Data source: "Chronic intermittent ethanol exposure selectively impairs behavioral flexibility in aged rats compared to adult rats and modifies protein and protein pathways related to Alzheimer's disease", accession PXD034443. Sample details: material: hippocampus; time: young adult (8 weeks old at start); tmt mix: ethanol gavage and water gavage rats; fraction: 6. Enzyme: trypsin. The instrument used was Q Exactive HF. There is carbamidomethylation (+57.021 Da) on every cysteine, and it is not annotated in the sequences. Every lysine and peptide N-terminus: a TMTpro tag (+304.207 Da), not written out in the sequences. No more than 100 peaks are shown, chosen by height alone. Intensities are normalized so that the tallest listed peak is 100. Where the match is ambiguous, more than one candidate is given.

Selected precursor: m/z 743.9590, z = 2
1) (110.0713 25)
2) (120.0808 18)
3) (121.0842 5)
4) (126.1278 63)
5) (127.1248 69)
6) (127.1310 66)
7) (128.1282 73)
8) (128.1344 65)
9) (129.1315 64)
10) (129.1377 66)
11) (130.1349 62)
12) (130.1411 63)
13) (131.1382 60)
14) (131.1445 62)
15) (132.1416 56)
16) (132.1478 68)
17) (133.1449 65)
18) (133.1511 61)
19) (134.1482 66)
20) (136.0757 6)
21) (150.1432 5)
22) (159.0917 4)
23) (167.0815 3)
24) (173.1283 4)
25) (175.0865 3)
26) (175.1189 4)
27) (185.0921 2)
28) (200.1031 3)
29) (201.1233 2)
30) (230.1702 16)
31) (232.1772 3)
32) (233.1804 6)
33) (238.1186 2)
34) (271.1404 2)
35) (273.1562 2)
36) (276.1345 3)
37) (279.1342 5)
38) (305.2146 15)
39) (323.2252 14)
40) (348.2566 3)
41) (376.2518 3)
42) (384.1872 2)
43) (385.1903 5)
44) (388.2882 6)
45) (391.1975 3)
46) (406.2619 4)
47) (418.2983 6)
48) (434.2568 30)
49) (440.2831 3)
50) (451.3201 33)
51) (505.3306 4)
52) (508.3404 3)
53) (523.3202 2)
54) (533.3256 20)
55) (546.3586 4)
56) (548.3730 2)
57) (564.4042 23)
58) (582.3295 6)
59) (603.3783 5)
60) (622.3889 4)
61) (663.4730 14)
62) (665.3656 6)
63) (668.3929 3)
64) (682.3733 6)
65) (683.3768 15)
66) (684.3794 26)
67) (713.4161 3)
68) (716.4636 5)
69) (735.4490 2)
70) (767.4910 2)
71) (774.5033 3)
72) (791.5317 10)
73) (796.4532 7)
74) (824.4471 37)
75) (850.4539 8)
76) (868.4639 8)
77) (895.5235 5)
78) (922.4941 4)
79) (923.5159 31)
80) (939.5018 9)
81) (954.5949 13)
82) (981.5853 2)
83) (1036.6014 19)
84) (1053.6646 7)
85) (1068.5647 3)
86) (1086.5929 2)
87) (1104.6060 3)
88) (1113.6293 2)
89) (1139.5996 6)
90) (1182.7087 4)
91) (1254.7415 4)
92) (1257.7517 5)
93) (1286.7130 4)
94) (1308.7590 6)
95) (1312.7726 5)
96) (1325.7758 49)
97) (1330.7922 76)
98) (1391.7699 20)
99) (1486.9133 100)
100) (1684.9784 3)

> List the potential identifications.
EVYQVLK, secure, 99%

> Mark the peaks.
reporter	126.13
reporter	127.12
reporter	127.13
reporter	128.13
reporter	128.13
reporter	129.13
reporter	129.14
reporter	130.13
reporter	130.14
reporter	131.14
reporter	131.14
reporter	132.14
reporter	132.15
reporter	133.14
reporter	133.15
reporter	134.15
imm(Y)	136.08
cleaved tag	305.21
VYQ internal	391.20
a1	406.26
b1	434.26
y1	451.32
a2	505.33
b2	533.33
y2	564.40
y3	663.47
a3	668.39
prec-NH3²⁺	735.45
y4-NH3	774.50
y4	791.53
a4	796.45
b4	824.45
a5	895.52
b5	923.52
y5	954.59
b6	1036.60
y6	1053.66
prec	1486.91

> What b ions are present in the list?
b1, b2, b4, b5 and b6.

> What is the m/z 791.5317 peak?
For m/z 791.5317, the assignment is y4: the last 4 residues (QVLK), charge 1+.